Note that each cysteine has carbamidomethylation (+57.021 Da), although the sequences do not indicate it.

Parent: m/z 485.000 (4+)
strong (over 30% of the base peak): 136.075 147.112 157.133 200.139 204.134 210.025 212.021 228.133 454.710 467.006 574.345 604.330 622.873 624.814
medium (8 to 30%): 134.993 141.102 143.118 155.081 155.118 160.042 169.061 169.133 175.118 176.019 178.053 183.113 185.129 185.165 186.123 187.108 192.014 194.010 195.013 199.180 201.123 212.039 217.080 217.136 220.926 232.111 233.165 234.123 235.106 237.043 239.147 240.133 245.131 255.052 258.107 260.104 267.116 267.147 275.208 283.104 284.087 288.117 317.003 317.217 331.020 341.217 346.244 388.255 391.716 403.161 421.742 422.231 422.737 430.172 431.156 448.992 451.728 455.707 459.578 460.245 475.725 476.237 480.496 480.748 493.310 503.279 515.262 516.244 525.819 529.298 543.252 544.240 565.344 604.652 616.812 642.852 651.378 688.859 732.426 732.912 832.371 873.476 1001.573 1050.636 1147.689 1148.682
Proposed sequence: QGDFIKCVEQKTDALGK
Confidence: 99%
Mods: only the fixed ones
Molecular formula: C83H137N23O28S
Calculated mass: 1935.9724 Da
Neutral mass: 1935.971 Da
Residues whose order the peaks leave open: Q1-I5, C7-Q10
Interpreted peaks:
* 147.112 = y_1
* 169.061 = b_2-NH3
* 186.123 = y_2-H2O
* 187.108 = y_2-NH3
* 204.134 = y_2
* 283.104 = b_3-H2O
* 284.087 = b_3-NH3
* 288.117 = internal-TDA
* 317.217 = y_3
* 388.255 = y_4
* 421.742 = y_8-H2O++
* 422.231 = y_8-NH3++
* 430.172 = b_4-H2O
* 431.156 = b_4-NH3
* 459.578 = y_12+++
* 480.496 = p-H2O++++
* 480.748 = p-NH3++++
* 503.279 = y_5
* 543.252 = b_5-H2O
* 544.240 = b_5-NH3
* 604.330 = y_6
* 624.814 = y_11++
* 688.859 = y_12++
* 732.426 = y_7
* 832.371 = b_7-NH3

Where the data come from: Species listed for the study: Homo sapiens and Mus musculus. The digestion used trypsin. Data acquired on Q Exactive.